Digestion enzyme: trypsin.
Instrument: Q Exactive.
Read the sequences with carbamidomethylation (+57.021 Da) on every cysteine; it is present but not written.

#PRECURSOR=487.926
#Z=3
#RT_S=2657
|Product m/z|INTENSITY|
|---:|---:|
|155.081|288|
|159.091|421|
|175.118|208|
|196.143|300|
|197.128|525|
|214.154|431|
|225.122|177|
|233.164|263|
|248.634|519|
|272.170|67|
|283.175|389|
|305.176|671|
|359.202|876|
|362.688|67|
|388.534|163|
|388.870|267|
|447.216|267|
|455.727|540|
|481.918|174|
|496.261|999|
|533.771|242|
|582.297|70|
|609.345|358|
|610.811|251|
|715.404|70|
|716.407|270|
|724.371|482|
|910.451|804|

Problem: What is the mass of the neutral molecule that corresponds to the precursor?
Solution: From (m/z − 1.00728) × 3 we get 1460.756 Da.

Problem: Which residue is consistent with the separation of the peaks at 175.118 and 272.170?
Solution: The gap amounts to 97.052; the matching residue is proline (P) at residue mass 97.053.

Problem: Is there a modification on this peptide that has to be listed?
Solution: No.

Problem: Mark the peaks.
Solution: 175.118 y1, 272.170 y2, 359.202 y3, 496.261 y4, 248.634 y4++, 609.345 y5, 305.176 y5++, 724.371 y6, 362.688 y6++, 910.451 y7, 455.727 y7++, 533.771 y9++, 582.297 y10++, 388.534 y10+++, 610.811 y11++, 447.216 y7-NH3++, 225.122 b2-NH3, 214.154 a2, 481.918 p-H2O+++, 155.081 GP internal, 159.091 immonium W

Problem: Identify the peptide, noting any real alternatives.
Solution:
* QLGPGVWDIHSPR (0.99)